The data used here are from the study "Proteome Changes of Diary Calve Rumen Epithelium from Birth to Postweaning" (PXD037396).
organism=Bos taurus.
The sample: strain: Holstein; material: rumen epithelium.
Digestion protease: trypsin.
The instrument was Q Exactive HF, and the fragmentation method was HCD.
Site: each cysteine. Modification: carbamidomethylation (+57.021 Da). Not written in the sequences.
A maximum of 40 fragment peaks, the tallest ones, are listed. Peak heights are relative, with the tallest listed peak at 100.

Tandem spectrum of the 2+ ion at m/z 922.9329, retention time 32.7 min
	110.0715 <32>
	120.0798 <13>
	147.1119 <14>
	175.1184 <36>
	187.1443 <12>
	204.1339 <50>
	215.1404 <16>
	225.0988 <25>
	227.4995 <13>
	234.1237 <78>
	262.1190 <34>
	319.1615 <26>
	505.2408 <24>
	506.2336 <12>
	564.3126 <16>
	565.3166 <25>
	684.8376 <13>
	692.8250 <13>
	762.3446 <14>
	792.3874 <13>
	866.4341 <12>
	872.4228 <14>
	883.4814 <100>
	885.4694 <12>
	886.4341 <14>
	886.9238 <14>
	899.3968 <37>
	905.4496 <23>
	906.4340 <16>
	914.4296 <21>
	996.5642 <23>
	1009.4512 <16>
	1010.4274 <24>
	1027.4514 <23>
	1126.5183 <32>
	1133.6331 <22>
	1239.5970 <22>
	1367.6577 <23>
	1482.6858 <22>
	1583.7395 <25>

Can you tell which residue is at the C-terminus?
Lysine [K].

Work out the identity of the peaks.
147.1119 (y1), 204.1339 (y2), 319.1615 (y3), 505.2408 (y4), 762.3446 (y6), 899.3968 (y7), 1027.4514 (y8), 1126.5183 (y9), 1239.5970 (y10), 1367.6577 (y12), 1482.6858 (y13), 1583.7395 (y14), 792.3874 (y14²⁺), 262.1190 (b2), 1009.4512 (y8-H2O), 1010.4274 (y8-NH3), 234.1237 (a2), 914.4296 (parent-NH3²⁺), 110.0715 (immonium H), 120.0798 (immonium F)

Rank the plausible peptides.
{"NFTDGALVQHQEWDGK": "confident, 99%"}

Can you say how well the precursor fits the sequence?
The error is +1.3 ppm relative to the theoretical m/z of 922.9317.